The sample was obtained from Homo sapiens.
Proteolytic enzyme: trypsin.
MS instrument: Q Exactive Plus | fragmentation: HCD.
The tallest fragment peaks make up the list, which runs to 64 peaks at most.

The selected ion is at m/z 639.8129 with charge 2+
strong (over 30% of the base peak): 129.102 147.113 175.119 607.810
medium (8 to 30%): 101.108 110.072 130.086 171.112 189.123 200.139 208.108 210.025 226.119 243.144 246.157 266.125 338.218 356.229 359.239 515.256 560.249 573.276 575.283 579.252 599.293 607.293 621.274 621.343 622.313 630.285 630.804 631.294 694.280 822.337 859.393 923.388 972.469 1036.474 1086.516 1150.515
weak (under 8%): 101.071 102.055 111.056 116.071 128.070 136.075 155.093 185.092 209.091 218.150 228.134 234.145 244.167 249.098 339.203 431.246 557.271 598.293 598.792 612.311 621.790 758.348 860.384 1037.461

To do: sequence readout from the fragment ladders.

The precursor, m/z 639.8129 with charge state 2+, has neutral mass 1277.611 Da.

Reading the y ions from the C-terminus, with water plus a proton (19.018) as the start:
y1 175.119: +156.101 = R
y? 579.252: +404.133 = an unassigned stretch
y? 694.280: +115.028 = D
y? 822.337: +128.057 = Q
y? 923.388: +101.051 = T
y? 1036.474: +113.086 = L/I
y? 1150.515: +114.041 = N
Last y ion to MH+: 128.10 = K

For the b series, read from the N-terminus and start from a proton (1.007):
b2 243.144: +242.137 = maybe E + L/I, or K + N; order not shown
b3 356.229: +113.085 = L/I

Sequence with mass gaps: KNLTQD<gap 404.133>R. Mass does not tell L from I, so L stands for either.

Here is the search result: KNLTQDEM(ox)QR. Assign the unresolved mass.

EM(ox)Q accounts for the 404.133 gap (calc. 404.137).
Its calculated mass is 1277.603 Da, and the precursor gives 1277.611.

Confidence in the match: 0.99
Fragment assignments: 101.071: imm Q, 101.108: a1, 102.055: imm E, 175.119: y1, 226.119: b2-NH3, 243.144: b2, 338.218: b3-H2O, 339.203: b3-NH3, 356.229: b3, 515.256: y4-CH4SO, 579.252: y4, 607.810: precursor-CH4SO²⁺, 630.285: y5-CH4SO, 630.804: precursor-H2O²⁺, 631.294: precursor-NH3²⁺, 694.280: y5, 822.337: y6, 859.393: y7-CH4SO, 923.388: y7, 972.469: y8-CH4SO, 1036.474: y8, 1086.516: y9-CH4SO, 1150.515: y9